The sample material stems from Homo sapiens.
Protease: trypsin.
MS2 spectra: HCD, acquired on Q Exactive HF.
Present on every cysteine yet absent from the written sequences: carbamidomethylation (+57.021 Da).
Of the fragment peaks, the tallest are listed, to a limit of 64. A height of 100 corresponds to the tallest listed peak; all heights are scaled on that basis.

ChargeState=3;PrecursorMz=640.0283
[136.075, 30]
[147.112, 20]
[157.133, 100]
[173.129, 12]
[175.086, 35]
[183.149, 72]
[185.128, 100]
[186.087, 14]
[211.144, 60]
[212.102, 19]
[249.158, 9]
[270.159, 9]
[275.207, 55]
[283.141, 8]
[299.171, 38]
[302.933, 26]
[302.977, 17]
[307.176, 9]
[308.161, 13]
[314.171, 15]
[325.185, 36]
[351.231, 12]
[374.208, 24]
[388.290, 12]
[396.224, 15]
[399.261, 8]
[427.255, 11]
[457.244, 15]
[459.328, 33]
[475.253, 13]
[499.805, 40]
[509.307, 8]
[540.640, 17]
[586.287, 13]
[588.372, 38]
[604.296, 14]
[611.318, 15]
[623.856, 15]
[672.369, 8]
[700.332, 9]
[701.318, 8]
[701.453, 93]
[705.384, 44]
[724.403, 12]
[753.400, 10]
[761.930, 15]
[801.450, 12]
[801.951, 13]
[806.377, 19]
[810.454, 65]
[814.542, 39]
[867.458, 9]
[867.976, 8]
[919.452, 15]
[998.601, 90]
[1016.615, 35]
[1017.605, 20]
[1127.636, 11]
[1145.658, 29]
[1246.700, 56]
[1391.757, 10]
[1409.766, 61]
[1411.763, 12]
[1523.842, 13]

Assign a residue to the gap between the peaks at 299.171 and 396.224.
Measured gap 97.053 versus residue mass 97.053: a match to proline (P).

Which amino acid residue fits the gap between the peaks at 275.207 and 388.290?
A gap of 113.083 fits leucine or isoleucine (L/I), residue mass 113.084.

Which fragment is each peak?
157.133 (a2) | 185.128 (b2) | 701.453 (y6) | 998.601 (y8-H2O) | 183.149 (internal-PL-CO) | 810.454 (y13++) | 1409.766 (y11) | 211.144 (internal-PL) | 1246.700 (y10) | 275.207 (y2) | 705.384 (y11++) | 499.805 (y8-H2O++) | 814.542 (y7) | 299.171 (b3) | 588.372 (y5) | 325.185 (internal-NPL) | 1016.615 (y8) | 459.328 (y4) | 136.075 (imm(Y)) | 1145.658 (y9) | 374.208 (internal-PLY) | 147.112 (y1) | 212.102 (internal-NP) | 540.640 (y13+++) | 396.224 (b4) | 314.171 (internal-LEA) | 623.856 (y10++) | 761.930 (y12++) | 604.296 (internal-PLYTE) | 186.087 (internal-AN) | 475.253 (internal-PLYT) | 801.951 (y13-H2O++ M+1) | 388.290 (y3) | 801.450 (y13-H2O++) | 351.231 (y6++) | 427.255 (internal-ILEA) | 1127.636 (y9-H2O) | 1391.757 (y11-H2O) | 672.369 (b6) | 509.307 (b5) | 283.141 (internal-ANP) | 399.261 (y7-NH3++)

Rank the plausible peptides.
1) LANPLYTEW[Oxidation]ILEAIKK | fairly high